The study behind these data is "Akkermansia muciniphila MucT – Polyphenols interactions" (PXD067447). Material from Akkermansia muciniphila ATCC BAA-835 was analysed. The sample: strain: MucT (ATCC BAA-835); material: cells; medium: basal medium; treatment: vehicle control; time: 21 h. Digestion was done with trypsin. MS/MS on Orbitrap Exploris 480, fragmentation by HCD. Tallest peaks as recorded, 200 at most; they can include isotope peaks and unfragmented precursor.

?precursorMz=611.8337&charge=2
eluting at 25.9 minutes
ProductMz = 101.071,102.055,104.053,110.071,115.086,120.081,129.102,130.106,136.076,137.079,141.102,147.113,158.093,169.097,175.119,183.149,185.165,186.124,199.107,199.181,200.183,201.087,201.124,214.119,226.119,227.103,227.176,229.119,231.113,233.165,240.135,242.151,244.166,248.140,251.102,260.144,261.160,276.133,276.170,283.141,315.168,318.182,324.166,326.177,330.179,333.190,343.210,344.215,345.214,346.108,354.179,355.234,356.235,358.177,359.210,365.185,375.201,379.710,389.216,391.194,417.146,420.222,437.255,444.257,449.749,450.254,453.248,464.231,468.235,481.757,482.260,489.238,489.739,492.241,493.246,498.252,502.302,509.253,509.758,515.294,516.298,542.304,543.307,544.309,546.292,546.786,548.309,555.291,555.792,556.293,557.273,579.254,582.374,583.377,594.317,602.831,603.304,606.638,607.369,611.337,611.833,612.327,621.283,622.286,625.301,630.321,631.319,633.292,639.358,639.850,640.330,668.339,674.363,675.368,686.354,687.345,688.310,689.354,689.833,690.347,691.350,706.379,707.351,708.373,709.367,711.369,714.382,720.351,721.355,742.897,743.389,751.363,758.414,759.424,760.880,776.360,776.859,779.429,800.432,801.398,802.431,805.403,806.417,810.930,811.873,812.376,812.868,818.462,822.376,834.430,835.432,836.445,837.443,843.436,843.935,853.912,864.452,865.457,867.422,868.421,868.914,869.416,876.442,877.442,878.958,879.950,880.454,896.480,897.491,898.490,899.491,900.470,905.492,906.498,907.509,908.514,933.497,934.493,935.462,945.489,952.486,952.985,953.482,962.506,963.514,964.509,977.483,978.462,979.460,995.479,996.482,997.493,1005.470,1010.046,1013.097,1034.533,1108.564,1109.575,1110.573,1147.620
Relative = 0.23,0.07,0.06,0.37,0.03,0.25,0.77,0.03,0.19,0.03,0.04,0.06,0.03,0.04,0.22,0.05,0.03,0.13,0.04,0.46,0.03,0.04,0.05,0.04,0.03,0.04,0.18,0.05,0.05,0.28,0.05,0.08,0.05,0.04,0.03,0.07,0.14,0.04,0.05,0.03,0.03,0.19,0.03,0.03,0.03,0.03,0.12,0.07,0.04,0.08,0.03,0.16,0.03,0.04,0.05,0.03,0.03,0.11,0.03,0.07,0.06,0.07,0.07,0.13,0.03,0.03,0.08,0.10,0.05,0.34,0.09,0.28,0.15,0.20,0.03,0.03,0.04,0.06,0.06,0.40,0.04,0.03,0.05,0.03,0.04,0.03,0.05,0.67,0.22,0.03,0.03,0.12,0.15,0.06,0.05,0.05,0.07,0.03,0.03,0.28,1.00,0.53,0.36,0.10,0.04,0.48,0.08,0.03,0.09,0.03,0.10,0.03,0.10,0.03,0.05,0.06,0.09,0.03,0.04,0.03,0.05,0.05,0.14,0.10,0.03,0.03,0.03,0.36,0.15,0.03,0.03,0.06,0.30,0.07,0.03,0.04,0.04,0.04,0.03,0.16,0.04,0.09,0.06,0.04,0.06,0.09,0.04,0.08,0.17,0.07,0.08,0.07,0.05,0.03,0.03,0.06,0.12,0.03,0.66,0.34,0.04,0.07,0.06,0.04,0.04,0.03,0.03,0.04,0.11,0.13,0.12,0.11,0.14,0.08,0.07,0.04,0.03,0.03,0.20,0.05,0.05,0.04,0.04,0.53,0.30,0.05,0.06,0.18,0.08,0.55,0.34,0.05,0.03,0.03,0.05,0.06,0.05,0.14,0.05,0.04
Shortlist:
  IFGFKDAPTAR [0.99]
Modifications: none | Molecular formula: C57H87N15O15 | Calculated monoisotopic mass: 1221.6506 Da | Precursor error: +1.8 ppm | Intensity explained: 32% | Protein: Glycoside hydrolase family 31 (Amuc_1008, B2UQU9) | Measured neutral mass: 1221.653 Da | Stretches of unproven order: P8-A10
Peak identities: y1 +R (175.12); y4 +PTA (444.26); y5 +A (515.29); y6 +D (630.32); y7 +K (758.41); y7 2+ (379.71); y8 +F (905.49); y8 2+ (453.25); y9 +G (962.51); y9 2+ (481.76); y10 +F (1109.58); y10 2+ (555.29); b2 +IF (261.16); b3 +G (318.18); b6 +FKD (708.37); y1-NH3 (158.09); y3-NH3 (330.18); y9-NH3 (945.49); y10-H2O 2+ (546.29); b6-NH3 (691.35); a2 (233.17); p-H2O 2+ (602.83); p 2+ (611.83); int. KDA (315.17); int. GFK (333.19); F immonium (120.08); y9 2+ 13C (482.26); y5 13C (516.30); y10 2+ 13C (555.79); y10 2+ 13C2 (556.29); y6 13C (631.32); y7 13C (759.42); y8 13C (906.50); y8 13C2 (907.51); y8 13C3 (908.51); y9 13C (963.51); y9 13C2 (964.51); y10 13C (1110.57)